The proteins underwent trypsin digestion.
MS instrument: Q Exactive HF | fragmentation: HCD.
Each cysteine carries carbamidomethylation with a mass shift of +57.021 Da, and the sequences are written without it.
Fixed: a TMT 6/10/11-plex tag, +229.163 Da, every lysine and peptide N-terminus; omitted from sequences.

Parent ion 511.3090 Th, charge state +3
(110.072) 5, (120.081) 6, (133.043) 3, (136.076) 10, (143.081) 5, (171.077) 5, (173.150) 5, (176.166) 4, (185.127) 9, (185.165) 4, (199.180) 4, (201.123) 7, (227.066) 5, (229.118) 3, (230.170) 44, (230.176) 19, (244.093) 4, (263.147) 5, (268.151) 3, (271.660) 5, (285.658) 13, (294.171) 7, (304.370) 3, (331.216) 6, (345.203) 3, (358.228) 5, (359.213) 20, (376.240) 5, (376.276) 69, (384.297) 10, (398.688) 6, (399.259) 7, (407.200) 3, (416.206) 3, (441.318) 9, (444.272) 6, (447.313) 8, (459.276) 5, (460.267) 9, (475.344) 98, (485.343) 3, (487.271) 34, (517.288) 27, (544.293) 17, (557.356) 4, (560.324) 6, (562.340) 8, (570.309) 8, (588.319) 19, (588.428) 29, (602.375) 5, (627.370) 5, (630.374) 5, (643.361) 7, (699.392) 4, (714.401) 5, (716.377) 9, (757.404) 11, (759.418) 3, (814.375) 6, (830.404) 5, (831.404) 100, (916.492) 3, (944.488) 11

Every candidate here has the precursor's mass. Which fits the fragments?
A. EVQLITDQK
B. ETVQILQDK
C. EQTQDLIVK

Answer: C (EQTQDLIVK). Count the b and y ions that match: 2 for A, 3 for B and 9 for C.

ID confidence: very high
Peak assignments: 201.123: internal DL-CO | 229.118: internal DL | 230.170: intact tag | 244.093: internal QD | 331.216: a1+ | 359.213: b1+ | 376.276: y1+ | 459.276: a2+ | 475.344: y2+ | 487.271: b2+ | 560.324: a3+ | 570.309: b3-H2O+ | 588.319: b3+ | 588.428: y3+ | 716.377: b4+ | 814.375: b5-NH3+ | 831.404: b5+ | 916.492: a6+ | 944.488: b6+